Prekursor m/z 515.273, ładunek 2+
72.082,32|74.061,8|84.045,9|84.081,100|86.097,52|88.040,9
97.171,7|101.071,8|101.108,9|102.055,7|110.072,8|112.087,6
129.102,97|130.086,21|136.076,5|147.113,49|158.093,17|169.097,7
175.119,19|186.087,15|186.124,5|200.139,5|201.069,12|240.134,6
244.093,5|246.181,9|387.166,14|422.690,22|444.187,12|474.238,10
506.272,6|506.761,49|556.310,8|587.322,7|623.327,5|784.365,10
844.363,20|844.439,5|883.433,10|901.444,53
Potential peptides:
* KGQEIC(+125.05)VK: secure, 99%
Mods: N-ethylmaleimide on C6
Elemental formula: C44H76N12O14S
Bonds covered: 6 of 7
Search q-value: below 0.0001
Residues whose order the peaks leave open: Q3-E4
Labelled peaks:
72.082,32 "immonium V"|74.061,8 "n/a"|84.045,9 "immonium E-18"|84.081,100 "immonium K-17"|86.097,52 "immonium L/I"|88.040,9 "n/a"
97.171,7 "n/a"|101.071,8 "immonium Q"|101.108,9 "a1"|102.055,7 "immonium E"|110.072,8 "n/a"|112.087,6 "n/a"
129.102,97 "y1-18"|130.086,21 "y1-17"|136.076,5 "n/a"|147.113,49 "y1"|158.093,17 "int(GQ-28)"|169.097,7 "b2-17"
175.119,19 "n/a"|186.087,15 "int(GQ)"|186.124,5 "b2"|200.139,5 "n/a"|201.069,12 "n/a"|240.134,6 "n/a"
244.093,5 "n/a"|246.181,9 "y2"|387.166,14 "n/a"|422.690,22 "n/a"|444.187,12 "n/a"|474.238,10 "y3"
506.272,6 "precursor-18^2+"|506.761,49 "precursor-17^2+"|556.310,8 "b5"|587.322,7 "y4"|623.327,5 "n/a"|784.365,10 "b6"
844.363,20 "n/a"|844.439,5 "n/a"|883.433,10 "b7"|901.444,53 "y7"

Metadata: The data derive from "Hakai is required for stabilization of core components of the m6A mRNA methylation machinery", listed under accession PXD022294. Material from Drosophila melanogaster was analysed. Sample details: strain: S2R+; material: cells; genotype: control knockdown (lacZ dsRNA). Digestion protease: trypsin. Instrument: Q Exactive Plus; fragmentation: HCD.